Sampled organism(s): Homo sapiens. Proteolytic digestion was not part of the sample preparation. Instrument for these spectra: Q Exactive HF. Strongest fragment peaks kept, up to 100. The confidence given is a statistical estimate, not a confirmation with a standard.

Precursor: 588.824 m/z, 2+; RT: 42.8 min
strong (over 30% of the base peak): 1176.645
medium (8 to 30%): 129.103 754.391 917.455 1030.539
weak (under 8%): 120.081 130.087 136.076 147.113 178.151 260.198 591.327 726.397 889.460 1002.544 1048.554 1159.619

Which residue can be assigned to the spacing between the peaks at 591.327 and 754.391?
The match is tyrosine (Y): gap 163.064, residue mass 163.063.

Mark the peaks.
147.113 → y1
260.198 → y2
591.327 → b5
754.391 → b6
917.455 → b7
1030.539 → b8
129.103 → y1-H2O
130.087 → y1-NH3
726.397 → a6
889.460 → a7
1002.544 → a8
1176.645 → parent
136.076 → Y immonium

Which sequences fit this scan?
RIASYYYLK
How sure: 99%
Alternative assignments: n/a

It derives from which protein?
Activating signal cointegrator 1 complex subunit 3 (ASCC3, Q8N3C0), residues 1817 to 1825.

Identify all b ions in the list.
b5, b6, b7 and b8.

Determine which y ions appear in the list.
y1 and y2.